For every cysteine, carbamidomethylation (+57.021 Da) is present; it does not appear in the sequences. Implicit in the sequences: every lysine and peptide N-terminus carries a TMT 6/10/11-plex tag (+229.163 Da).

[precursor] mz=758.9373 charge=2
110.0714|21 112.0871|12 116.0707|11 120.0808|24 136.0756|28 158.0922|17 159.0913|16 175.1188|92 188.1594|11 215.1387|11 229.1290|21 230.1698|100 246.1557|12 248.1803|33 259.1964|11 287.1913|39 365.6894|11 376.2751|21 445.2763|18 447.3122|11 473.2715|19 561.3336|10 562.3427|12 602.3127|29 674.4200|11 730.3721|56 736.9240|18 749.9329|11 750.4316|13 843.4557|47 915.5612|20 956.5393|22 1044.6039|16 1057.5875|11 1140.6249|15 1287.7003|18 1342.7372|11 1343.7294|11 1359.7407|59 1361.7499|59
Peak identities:
175.1188  y1
246.1557  y2
561.3336  y5
674.4200  y6
915.5612  y8
1044.6039  y9
287.1913  b1
473.2715  b2
602.3127  b3
730.3721  b4
843.4557  b5
956.5393  b6
1057.5875  b7
158.0922  y1-NH3
229.1290  y2-NH3
1140.6249  b8-H2O
259.1964  a1
445.2763  a2
749.9329  precursor-H2O 2+
215.1387  LT internal
112.0871  immonium R-NH3
159.0913  immonium W
230.1698  cleaved tag
750.4316  precursor-H2O 2+ 13C
Peptide: GWEQLLTTIAR
Chance of being right: 0.99
Alternative assignments: none
Theoretical neutral mass: 1515.8612 Da
Mass error: -0.8 ppm
Intensity explained: 64%
Bond coverage: 9 of 10
Observed mass: 1515.860 Da
Termini: one end was not made by the enzyme

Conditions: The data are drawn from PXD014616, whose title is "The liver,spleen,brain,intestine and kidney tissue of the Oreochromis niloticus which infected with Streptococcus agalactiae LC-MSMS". The biological source of the sample is Oreochromis niloticus niloticus. Proteolysis was carried out with trypsin. Acquisition details: instrument Q Exactive, fragmentation HCD.